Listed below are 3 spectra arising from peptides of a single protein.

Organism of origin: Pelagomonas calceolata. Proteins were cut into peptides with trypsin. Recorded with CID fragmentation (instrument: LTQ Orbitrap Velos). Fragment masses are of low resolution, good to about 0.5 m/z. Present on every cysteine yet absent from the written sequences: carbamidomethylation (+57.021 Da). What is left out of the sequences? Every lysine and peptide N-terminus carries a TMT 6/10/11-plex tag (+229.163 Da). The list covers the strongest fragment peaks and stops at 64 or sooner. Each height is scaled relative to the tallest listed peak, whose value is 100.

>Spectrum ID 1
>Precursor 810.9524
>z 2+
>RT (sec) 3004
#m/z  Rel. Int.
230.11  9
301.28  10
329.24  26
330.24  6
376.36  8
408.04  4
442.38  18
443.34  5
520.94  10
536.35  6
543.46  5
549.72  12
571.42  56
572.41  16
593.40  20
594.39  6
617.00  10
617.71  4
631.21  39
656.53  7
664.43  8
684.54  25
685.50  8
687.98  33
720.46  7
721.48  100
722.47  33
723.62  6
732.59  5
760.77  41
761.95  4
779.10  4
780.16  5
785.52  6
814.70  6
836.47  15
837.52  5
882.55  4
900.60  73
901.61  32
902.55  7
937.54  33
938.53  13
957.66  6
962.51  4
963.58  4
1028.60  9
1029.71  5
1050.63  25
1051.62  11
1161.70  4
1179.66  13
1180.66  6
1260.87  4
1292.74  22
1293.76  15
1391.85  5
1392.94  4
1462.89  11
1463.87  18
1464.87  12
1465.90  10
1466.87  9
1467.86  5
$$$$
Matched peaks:
- y1+, 376.36
- y2+, 536.35
- y3+, 593.40
- y4+, 664.43
- y5+, 721.48
- y6+, 836.47
- y7+, 937.54
- y8+, 1050.63
- y9+, 1179.66
- y10+, 1292.74
- b1+, 329.24
- b2+, 442.38
- b3+, 571.42
- b4+, 684.54
- b5+, 785.52
- b6+, 900.60
- b7+, 957.66
- b8+, 1028.60
- y9-H2O+, 1161.70
- b6-H2O+, 882.55
- a1+, 301.28
- a3+, 543.46
- a4+, 656.53
- b2+ iso1, 443.34
- b3+ iso1, 572.41
- y3+ iso1, 594.39
- b4+ iso1, 685.50
- y5+ iso1, 722.47
- y6+ iso1, 837.52
- b6+ iso1, 901.61
- y7+ iso1, 938.53
- b8+ iso1, 1029.71
- y8+ iso1, 1051.62
- y9+ iso1, 1180.66
- y10+ iso1, 1293.76
Putative IDs: {"VLEITDGAGCK": "99%"}

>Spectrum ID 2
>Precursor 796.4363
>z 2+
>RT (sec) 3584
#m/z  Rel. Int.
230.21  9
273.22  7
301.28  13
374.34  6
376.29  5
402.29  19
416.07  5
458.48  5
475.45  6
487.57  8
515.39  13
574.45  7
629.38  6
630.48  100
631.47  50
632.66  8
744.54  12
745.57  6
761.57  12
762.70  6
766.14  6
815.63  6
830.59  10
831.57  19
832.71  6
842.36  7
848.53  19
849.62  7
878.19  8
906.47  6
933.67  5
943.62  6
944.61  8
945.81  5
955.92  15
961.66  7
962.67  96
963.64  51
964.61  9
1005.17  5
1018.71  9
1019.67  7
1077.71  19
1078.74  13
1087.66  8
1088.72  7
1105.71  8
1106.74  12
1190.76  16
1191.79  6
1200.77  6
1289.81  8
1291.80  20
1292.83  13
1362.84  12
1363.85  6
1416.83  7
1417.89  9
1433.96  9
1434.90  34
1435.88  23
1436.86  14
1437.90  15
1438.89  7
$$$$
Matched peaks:
- y5+, 574.45
- y6+, 631.47
- y7+, 744.54
- y8+, 831.57
- y9+, 962.67
- y10+, 1077.71
- y11+, 1190.76
- y12+, 1291.80
- b1+, 301.28
- b2+, 402.29
- b3+, 515.39
- b4+, 630.48
- b5+, 761.57
- b6+, 848.53
- b7+, 961.66
- b8+, 1018.71
- b9+, 1105.71
- b11+, 1289.81
- b12+, 1417.89
- y9-H2O+, 944.61
- b6-H2O+, 830.59
- b7-H2O+, 943.62
- b9-H2O+, 1087.66
- b10-H2O+, 1200.77
- a1+, 273.22
- a7+, 933.67
- a3+ or y4+, 487.57
- y6+ iso1, 632.66
- y7+ iso1, 745.57
- b5+ iso1, 762.70
- y8+ iso1, 832.71
- b6+ iso1, 849.62
- y9-H2O+ iso1, 945.81
- y9+ iso1, 963.64
- b8+ iso1, 1019.67
- y10+ iso1, 1078.74
- b9-H2O+ iso1, 1088.72
- y11+ iso1, 1191.79
- y12+ iso1, 1292.83
Putative IDs: {"ATLDMSLGSLAQR": "99%"}

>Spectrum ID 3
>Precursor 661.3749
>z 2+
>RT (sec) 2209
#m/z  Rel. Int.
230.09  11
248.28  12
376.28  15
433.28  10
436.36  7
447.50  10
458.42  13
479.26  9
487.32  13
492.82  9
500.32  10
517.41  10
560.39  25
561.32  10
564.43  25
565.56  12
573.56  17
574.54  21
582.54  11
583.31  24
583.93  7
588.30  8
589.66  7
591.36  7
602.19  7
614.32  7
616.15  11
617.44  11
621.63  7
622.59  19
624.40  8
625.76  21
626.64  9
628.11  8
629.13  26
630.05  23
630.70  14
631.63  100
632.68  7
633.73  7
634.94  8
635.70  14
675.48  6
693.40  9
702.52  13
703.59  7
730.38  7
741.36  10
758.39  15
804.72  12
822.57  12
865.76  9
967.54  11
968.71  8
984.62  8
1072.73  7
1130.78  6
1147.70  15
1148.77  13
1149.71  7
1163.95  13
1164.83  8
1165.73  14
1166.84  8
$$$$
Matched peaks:
- y4+, 564.43
- y5+, 693.40
- y6+, 822.57
- b2+, 500.32
- b4+, 758.39
- b5++, 436.36
- b6+, 984.62
- b7+, 1147.70
- y3-H2O+, 433.28
- y5-H2O+, 675.48
- b4-NH3+, 741.36
- b6-NH3+, 967.54
- b7-NH3+, 1130.78
- a4+, 730.38
- y4+ iso1, 565.56
- b6-NH3+ iso1, 968.71
- b7+ iso1, 1148.77
Putative IDs: {"NREELLYR": "98%"}

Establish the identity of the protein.
Enoyl reductase (ER) domain-containing protein (PECAL_4P15400, A0A8J2SPH9).

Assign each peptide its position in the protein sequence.
VLEITDGAGCK (300-310), ATLDMSLGSLAQR (319-331), NREELLYR (370-377).

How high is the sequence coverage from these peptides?
covered=32; length=424 residues; coverage=8%